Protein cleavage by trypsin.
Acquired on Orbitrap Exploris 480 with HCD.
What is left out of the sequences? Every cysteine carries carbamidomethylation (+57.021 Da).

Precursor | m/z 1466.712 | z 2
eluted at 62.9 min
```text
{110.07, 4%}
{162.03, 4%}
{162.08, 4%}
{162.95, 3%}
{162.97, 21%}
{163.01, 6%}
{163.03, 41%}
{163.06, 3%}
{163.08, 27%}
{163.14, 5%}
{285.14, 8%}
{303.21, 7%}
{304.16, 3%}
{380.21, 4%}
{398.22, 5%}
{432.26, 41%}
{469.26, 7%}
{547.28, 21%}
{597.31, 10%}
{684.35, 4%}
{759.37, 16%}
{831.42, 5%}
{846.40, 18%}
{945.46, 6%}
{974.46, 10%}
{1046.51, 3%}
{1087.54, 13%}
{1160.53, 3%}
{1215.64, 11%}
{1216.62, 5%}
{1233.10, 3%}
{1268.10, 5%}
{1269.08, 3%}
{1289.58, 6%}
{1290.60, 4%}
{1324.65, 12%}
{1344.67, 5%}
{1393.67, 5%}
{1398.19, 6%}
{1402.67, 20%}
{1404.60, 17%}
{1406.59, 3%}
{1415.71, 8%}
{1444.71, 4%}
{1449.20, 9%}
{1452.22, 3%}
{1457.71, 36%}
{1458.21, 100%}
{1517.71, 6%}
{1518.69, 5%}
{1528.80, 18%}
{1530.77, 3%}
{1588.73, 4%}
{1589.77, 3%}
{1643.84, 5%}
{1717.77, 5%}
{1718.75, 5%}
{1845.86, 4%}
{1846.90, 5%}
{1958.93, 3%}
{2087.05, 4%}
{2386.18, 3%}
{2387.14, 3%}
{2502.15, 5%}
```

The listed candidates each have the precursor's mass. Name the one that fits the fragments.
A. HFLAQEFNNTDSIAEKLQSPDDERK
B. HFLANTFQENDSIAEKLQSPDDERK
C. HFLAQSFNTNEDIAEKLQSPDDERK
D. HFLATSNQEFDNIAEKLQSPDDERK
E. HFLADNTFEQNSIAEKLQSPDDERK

(C)
Ion types: b and y; matched: 27 for A, 28 for B, 34 for C, 26 for D and 26 for E.

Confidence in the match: 99%
Peak identities: 110.07 immonium H, 285.14 b(2), 303.21 y(2), 380.21 b(3)-H2O, 398.22 b(3), 432.26 y(3), 469.26 b(4), 547.28 y(4), 597.31 b(5), 684.35 b(6), 759.37 y(6), 831.42 b(7), 846.40 y(7), 945.46 b(8), 974.46 y(8), 1046.51 b(9), 1087.54 y(9), 1160.53 b(10), 1215.64 y(10), 1268.10 y(22)++, 1289.58 b(11), 1324.65 y(23)++, 1344.67 y(11), 1393.67 b(24)++, 1398.19 y(24)++, 1404.60 b(12), 1415.71 y(12), 1457.71 prec-H2O++, 1458.21 prec-NH3++, 1517.71 b(13), 1528.80 y(13), 1588.73 b(14), 1643.84 y(14), 1717.77 b(15), 1845.86 b(16), 1958.93 b(17), 2087.05 b(18), 2386.18 b(21)